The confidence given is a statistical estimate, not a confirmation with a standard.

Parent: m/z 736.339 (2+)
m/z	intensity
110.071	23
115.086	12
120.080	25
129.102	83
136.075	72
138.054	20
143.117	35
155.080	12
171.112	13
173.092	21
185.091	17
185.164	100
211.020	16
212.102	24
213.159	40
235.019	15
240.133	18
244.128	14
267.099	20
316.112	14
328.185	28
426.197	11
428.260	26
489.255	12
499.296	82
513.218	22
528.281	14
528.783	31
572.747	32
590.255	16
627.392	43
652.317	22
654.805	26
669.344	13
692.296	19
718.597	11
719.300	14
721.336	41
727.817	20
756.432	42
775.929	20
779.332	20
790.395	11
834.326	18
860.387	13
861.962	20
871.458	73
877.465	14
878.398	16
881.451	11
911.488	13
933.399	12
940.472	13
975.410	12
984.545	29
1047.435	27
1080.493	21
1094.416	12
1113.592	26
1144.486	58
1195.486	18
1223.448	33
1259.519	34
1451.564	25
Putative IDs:
  IVDPNVDEHSVM[+15.9949]T (99%)
Molecular formula: C61H98N16O24S
Calculated monoisotopic mass: 1470.6661 Da
Bonds covered: 8 of 12
Order taken from the database: I1-V2, H9-V11, M12-T13
Peak labels: y(2) = 267.10, y(5) = 590.26, y(6) = 719.30, y(7) = 834.33, y(8) = 933.40, y(9) = 1047.44, y(10) = 1144.49, y(10)++ = 572.75, y(11) = 1259.52, b(2) = 213.16, b(3) = 328.19, y(10)-CH4SO = 1080.49, a(2) = 185.16, parent-NH3++ = 727.82, internal-VDPN = 426.20, internal-PNVDEH = 692.30, H immonium = 110.07

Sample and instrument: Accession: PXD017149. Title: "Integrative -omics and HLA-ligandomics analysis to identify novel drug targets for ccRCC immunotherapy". Biological source: Homo sapiens. Conditions of this sample: material: tumor tissue; clinical group: clear cell renal cell carcinoma; extract: HLA class II peptides (Tü39 and L243 immunoprecipitation). Measurement was carried out with no protease digestion. Fragment spectra were generated by HCD and measured on LTQ Orbitrap.